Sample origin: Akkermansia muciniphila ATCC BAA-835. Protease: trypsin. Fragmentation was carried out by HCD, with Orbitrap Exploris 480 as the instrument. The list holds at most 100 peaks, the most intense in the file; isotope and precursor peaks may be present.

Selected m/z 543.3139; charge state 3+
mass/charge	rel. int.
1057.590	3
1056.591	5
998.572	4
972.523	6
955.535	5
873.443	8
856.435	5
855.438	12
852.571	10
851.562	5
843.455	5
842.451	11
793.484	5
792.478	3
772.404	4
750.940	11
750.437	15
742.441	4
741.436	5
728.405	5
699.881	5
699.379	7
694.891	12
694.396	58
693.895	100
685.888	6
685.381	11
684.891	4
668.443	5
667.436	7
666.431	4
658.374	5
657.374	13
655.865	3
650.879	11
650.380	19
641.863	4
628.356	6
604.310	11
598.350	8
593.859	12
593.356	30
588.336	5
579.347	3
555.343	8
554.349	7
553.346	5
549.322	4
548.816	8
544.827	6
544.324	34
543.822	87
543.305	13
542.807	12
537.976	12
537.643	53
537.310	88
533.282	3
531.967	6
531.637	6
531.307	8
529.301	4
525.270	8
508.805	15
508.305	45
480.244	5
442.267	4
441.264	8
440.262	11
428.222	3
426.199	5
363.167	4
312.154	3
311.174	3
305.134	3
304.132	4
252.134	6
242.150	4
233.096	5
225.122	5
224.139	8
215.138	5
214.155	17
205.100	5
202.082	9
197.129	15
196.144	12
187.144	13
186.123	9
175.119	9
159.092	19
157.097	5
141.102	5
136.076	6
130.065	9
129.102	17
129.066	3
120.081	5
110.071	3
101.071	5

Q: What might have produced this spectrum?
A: QLSNVAGSLLNLSRR
Estimated probability: 0.99

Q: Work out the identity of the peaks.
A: 175.119 y1, 508.305 y9++, 593.356 y11++, 650.380 y12++, 693.895 y13++, 750.437 y14++, 242.150 b2, 628.356 y5-NH3, 741.436 y6-NH3, 998.572 y9-NH3, 641.863 y12-NH3++, 684.891 y13-H2O++, 685.381 y13-NH3++, 224.139 b2-H2O, 225.122 b2-NH3, 311.174 b3-H2O, 312.154 b3-NH3, 426.199 b4-NH3, 525.270 b5-NH3, 101.071 a1, 214.155 a2, 537.310 precursor-H2O+++, 129.066 internal AG, 202.082 internal SN, 508.805 y9++ isotope, 537.643 precursor-H2O+++ isotope, 537.976 precursor-H2O+++ 2nd isotope, 593.859 y11++ isotope, 650.879 y12++ isotope, 685.888 y13-NH3++ isotope, 694.396 y13++ isotope, 694.891 y13++ 2nd isotope, 742.441 y6-NH3 isotope, 750.940 y14++ isotope
Likely co-fragmented peptide: GKITSTLTLKNPTLWTLNAPHLYK, 5+, precursor 542.91. Ions: 186.123 b2, 588.336 b6, 657.374 y5, 728.405 y6, 842.451 y7, 955.535 y8, 1056.591 y9